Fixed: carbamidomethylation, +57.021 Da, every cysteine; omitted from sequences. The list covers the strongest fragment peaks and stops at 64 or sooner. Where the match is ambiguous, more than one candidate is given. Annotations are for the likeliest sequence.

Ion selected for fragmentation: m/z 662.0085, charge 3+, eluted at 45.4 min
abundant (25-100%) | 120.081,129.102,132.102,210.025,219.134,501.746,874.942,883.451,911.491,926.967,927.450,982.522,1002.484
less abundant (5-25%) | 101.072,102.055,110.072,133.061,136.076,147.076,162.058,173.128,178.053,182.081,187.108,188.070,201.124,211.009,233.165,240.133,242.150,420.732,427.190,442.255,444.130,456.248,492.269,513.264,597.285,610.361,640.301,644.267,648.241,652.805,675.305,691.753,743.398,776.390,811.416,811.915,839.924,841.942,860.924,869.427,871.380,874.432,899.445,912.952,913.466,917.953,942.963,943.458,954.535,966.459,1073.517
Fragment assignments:
132.10 y1
219.13 y2
776.39 y7
1002.48 y9
501.75 y9^2+
1073.52 y10
841.94 y16^2+
899.45 y17^2+
942.96 y18^2+
187.11 b2
743.40 b7
420.73 b8^2+
911.49 b9
456.25 b9^2+
982.52 b10
811.42 b15^2+
839.92 b16^2+
883.45 b17^2+
926.97 b18^2+
201.12 y2-H2O
874.43 b17-H2O^2+
874.94 b17-NH3^2+
917.95 b18-H2O^2+
954.54 a10
240.13 internal-PAA
640.30 internal-PERQE
101.07 Imm-Q
102.06 Imm-E
811.92 b15^2+ isotope
943.46 y18^2+ isotope
Interpretation: VSDVRVSPAAPERQEGSSL
Confidence: 0.99
Mods: none
Calculated monoisotopic mass: 1983.0021 Da
Intensity explained: 60%
Cleavages seen: 12 of 18
Taxon: Homo sapiens
Measured neutral mass: 1983.004 Da

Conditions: The sample was taken from Homo sapiens. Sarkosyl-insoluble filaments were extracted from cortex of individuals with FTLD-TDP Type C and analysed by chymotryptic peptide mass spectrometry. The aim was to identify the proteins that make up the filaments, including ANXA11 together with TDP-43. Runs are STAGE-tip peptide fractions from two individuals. Conditions of this sample: material: prefrontal cortex, sarkosyl-insoluble filament extract; clinical group: FTLD-TDP type C; extract: sarkosyl-insoluble, chymotrypsin digest; fraction: 1. Enzyme: chymotrypsin. Acquisition details: instrument Q Exactive Plus, fragmentation HCD.